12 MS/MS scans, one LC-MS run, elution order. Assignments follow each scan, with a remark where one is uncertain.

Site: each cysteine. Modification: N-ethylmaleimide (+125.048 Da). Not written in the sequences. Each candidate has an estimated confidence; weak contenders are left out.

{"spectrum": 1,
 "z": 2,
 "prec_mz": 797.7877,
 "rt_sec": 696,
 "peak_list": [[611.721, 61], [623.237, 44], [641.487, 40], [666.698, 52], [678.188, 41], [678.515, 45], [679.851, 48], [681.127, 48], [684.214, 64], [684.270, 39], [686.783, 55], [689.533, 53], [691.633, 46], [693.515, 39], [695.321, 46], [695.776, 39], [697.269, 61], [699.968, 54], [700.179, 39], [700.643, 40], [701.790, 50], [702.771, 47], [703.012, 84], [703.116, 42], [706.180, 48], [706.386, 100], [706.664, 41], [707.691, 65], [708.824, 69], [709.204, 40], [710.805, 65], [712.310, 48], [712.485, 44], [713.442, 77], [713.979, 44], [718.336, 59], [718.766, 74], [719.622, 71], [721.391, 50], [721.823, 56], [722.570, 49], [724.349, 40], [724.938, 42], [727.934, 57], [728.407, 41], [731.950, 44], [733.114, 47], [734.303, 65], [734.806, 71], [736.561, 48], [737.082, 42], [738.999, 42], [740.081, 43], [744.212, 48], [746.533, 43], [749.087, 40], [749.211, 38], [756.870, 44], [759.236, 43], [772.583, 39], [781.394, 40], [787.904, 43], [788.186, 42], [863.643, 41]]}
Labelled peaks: -
Proposed peptides: not identified
Neutral mass: 1593.561 Da

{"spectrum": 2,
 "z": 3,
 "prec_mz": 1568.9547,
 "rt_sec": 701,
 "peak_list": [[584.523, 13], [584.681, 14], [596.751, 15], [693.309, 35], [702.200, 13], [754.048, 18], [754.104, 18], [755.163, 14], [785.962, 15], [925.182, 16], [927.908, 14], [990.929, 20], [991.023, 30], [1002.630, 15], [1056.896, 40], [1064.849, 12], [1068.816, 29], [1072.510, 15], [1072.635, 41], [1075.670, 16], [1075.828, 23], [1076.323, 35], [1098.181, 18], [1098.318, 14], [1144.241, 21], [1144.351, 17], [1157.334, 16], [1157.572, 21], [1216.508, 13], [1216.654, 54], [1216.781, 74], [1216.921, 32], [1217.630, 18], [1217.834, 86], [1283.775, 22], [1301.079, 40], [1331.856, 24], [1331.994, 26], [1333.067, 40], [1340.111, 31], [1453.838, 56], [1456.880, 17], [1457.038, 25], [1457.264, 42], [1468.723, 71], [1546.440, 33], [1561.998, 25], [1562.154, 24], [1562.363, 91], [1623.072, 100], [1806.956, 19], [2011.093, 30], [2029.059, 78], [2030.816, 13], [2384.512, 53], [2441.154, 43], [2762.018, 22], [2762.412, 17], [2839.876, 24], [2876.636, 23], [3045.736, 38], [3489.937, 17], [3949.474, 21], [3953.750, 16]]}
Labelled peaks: -
Proposed peptides: no confident match
Neutral mass: 4703.842 Da

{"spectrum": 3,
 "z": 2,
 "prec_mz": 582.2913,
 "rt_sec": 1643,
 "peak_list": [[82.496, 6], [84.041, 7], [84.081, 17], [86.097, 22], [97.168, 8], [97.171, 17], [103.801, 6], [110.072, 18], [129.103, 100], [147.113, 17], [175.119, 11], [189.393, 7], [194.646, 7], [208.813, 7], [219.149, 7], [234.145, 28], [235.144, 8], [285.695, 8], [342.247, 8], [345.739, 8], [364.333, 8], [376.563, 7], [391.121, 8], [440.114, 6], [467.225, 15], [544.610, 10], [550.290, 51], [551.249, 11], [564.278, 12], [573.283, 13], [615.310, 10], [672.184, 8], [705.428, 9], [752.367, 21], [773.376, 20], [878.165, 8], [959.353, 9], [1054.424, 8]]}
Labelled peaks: -
Proposed peptides: unidentified
Neutral mass: 1162.568 Da

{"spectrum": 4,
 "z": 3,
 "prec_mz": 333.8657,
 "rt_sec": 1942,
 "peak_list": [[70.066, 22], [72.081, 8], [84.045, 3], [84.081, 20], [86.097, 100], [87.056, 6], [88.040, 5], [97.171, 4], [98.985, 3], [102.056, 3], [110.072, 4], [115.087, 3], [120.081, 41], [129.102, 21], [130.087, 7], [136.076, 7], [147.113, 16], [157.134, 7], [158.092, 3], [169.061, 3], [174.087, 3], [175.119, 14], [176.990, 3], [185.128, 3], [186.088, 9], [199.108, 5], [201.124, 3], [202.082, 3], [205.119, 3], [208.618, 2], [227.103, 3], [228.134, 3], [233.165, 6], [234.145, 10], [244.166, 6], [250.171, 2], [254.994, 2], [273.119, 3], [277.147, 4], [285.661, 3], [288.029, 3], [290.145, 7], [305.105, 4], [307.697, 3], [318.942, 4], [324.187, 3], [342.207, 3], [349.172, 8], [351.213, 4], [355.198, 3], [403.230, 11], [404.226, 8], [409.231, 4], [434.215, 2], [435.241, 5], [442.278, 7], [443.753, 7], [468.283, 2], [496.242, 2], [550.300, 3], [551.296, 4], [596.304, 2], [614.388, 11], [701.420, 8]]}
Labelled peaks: -
Proposed peptides: no confident match
Neutral mass: 998.575 Da

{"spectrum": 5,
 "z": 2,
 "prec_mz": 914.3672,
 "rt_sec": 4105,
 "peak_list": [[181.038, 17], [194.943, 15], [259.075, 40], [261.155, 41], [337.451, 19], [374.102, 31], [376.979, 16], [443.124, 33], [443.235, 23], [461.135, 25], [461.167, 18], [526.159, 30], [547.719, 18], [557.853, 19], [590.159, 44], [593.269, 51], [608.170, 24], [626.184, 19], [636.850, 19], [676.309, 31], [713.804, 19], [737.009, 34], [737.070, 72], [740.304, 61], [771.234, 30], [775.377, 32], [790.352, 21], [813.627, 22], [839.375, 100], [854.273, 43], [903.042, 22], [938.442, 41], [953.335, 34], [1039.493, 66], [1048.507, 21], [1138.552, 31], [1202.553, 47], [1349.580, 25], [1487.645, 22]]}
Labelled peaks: -
Proposed peptides: none found
Neutral mass: 1826.720 Da

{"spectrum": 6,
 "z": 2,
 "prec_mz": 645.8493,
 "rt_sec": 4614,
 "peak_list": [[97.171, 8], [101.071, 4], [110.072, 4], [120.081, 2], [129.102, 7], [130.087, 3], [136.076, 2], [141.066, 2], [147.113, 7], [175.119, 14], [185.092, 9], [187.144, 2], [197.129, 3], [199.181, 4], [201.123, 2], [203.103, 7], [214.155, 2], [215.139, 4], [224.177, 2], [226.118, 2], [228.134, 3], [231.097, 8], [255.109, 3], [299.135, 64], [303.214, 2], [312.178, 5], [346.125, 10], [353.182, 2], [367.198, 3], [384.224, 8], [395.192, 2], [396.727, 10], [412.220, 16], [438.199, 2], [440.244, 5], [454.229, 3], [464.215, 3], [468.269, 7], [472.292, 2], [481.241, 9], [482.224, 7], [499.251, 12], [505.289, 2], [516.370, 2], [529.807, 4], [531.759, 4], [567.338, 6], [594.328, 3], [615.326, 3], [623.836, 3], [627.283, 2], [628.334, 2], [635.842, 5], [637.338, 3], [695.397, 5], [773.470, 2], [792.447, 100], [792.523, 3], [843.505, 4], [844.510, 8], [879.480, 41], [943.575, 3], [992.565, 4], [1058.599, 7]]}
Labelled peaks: -
Proposed peptides: no peptide assigned
Neutral mass: 1289.684 Da

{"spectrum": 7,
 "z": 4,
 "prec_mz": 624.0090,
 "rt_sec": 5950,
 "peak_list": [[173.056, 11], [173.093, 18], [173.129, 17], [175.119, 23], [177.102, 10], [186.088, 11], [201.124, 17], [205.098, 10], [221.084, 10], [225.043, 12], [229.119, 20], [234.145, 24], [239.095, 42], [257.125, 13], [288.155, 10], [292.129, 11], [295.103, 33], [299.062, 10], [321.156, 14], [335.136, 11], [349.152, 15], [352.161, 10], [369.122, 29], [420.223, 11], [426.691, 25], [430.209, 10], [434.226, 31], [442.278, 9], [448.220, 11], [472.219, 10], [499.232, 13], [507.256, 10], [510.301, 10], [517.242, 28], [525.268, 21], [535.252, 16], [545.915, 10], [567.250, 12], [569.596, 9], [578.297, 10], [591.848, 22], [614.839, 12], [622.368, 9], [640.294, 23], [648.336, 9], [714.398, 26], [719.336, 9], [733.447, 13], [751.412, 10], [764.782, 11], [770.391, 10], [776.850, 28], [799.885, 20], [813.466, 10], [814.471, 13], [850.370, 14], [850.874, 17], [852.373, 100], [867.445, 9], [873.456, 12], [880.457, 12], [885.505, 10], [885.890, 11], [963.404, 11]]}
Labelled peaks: -
Proposed peptides: not identified
Neutral mass: 2492.007 Da

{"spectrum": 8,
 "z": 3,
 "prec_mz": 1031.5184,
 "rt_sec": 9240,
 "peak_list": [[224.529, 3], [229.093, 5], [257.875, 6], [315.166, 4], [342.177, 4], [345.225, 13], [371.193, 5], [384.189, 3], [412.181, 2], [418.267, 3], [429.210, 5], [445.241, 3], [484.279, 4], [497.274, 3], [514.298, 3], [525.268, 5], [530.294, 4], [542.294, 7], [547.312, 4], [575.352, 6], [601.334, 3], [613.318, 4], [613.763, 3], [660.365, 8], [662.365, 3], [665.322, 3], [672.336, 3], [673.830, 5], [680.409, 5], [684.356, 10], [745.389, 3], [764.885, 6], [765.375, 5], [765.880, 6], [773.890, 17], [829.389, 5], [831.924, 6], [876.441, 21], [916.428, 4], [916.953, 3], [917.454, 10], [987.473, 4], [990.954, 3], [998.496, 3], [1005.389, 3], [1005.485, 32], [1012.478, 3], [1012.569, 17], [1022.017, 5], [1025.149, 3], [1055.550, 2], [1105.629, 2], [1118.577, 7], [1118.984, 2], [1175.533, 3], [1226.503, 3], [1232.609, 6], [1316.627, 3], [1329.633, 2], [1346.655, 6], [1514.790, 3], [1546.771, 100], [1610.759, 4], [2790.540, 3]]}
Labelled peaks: -
Proposed peptides: no peptide assigned
Neutral mass: 3091.533 Da

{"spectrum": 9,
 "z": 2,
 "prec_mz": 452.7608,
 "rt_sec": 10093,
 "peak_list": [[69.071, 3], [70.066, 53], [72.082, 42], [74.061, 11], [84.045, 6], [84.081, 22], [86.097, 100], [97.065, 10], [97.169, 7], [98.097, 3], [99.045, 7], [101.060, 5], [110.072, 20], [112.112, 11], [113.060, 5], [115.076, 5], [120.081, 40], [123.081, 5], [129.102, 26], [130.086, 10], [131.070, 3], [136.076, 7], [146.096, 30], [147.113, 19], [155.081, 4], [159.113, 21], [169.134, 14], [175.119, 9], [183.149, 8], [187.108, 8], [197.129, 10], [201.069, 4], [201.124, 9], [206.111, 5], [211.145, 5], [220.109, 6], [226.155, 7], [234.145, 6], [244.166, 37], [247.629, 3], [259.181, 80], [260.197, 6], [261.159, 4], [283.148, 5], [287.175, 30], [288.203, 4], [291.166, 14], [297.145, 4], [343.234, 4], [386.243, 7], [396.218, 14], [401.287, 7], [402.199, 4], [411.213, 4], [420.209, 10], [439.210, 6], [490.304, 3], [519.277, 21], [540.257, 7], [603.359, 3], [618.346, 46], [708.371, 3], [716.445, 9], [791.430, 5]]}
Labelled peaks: -
Proposed peptides: no confident match
Neutral mass: 903.507 Da

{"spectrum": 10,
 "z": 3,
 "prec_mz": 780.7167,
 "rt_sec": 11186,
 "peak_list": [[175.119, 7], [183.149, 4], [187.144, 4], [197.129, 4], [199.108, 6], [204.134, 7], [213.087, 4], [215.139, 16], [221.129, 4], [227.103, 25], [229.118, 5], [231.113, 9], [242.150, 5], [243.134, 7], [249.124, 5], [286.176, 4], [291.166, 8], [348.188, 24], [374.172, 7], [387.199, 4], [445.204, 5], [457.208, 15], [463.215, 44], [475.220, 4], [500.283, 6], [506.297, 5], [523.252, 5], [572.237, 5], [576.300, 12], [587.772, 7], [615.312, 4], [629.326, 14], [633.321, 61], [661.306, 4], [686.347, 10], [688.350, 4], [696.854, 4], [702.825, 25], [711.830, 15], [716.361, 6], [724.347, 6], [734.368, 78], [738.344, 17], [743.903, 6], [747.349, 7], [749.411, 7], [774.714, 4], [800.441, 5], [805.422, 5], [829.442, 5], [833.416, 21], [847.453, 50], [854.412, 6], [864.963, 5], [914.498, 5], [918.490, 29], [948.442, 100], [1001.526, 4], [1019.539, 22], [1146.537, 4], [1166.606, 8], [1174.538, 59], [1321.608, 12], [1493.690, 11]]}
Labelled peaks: -
Proposed peptides: not identified
Neutral mass: 2339.128 Da

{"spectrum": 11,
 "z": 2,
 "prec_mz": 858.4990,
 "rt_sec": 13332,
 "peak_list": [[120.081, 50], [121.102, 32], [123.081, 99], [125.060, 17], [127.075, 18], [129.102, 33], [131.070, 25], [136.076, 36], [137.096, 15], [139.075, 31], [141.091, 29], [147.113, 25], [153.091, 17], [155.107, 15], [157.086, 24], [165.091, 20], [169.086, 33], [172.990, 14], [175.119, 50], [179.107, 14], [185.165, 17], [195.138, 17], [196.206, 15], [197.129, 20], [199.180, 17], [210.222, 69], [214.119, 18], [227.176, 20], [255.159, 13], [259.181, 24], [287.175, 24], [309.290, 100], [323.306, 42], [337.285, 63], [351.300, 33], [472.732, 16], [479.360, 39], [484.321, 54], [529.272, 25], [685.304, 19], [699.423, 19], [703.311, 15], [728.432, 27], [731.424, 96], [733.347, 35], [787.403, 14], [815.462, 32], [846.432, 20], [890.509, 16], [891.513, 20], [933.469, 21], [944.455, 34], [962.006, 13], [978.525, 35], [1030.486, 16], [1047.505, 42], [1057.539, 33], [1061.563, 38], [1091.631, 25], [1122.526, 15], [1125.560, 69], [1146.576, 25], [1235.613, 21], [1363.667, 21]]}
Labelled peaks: -
Proposed peptides: unassigned
Neutral mass: 1714.983 Da

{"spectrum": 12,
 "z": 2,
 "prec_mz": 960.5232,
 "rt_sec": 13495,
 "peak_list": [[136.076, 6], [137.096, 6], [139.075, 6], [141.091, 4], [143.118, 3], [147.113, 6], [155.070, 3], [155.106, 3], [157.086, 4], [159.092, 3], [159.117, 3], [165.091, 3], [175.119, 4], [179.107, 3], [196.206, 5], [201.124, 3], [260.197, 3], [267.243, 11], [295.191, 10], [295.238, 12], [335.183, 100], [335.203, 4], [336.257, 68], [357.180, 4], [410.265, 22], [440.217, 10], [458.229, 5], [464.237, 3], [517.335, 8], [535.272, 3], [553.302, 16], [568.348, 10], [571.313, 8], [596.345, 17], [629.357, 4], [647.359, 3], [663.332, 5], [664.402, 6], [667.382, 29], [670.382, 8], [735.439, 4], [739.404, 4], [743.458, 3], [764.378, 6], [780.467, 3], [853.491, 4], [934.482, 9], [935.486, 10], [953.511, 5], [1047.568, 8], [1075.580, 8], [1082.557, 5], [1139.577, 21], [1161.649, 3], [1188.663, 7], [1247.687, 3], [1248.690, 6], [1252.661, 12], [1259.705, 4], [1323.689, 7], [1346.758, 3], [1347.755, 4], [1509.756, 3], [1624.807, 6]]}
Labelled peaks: -
Proposed peptides: unassigned
Neutral mass: 1919.032 Da

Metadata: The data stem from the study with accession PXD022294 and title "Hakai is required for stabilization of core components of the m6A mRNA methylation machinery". The sample derives from Drosophila melanogaster. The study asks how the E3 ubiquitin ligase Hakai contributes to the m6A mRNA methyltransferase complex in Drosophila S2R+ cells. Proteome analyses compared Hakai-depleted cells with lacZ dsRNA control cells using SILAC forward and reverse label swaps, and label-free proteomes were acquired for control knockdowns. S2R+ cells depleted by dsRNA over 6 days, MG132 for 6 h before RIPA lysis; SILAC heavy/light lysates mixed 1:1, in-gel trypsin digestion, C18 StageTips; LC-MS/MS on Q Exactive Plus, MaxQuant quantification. Recorded for this sample: strain: S2R+; material: cells; genotype: control knockdown (lacZ dsRNA). Proteins were cut into peptides with trypsin. MS2 spectra: HCD, acquired on Q Exactive Plus.